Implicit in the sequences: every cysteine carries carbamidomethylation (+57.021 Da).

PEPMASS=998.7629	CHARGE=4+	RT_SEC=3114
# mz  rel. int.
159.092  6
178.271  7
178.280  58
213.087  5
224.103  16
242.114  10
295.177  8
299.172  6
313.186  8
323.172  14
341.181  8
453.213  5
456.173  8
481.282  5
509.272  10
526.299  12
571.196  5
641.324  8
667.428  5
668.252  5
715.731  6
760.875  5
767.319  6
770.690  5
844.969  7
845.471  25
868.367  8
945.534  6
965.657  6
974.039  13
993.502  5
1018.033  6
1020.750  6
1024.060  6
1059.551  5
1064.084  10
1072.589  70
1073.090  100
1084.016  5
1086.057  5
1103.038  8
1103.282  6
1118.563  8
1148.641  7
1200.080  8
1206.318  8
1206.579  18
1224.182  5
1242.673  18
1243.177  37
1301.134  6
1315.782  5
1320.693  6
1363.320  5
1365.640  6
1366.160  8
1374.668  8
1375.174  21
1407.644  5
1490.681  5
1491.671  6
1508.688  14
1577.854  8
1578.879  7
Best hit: GLQNIDPENDPDVTPGSVPTGPTINTTIQDVNRYLLK
Chance of being right: 0.90
Lower-ranked matches: none
Formula: C173H279N47O61 | Calculated mass: 3991.0175 Da | Explained intensity: 49% | Cleavages seen: 9 of 36 | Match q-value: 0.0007 | Neutral mass: 3991.022 Da
Peaks accounted for: {"1148.641": "y9", "1577.854": "y13", "1024.060": "y18(2+)", "1072.589": "y19(2+) +P", "1242.673": "y23(2+)", "299.172": "b3 +GLQ", "526.299": "b5 +NI", "641.324": "b6 +D", "1407.644": "b13", "1508.688": "b14 +T", "1064.084": "y19-NH3(2+)", "509.272": "b5-NH3", "1490.681": "b14-H2O", "1491.671": "b14-NH3", "224.103": "int. PGS-H2O", "242.114": "int. PGS", "341.181": "int. PGSV", "456.173": "int. DPEN", "668.252": "int. PENDPD", "1073.090": "y19(2+) iso1", "1243.177": "y23(2+) iso1"}

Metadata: Species in the dataset: Homo sapiens and Mus musculus. Recorded for this sample: genotype: JMJD5 wild type. Protease: trypsin. Note that the data were acquired on Orbitrap Fusion Lumos with HCD fragmentation.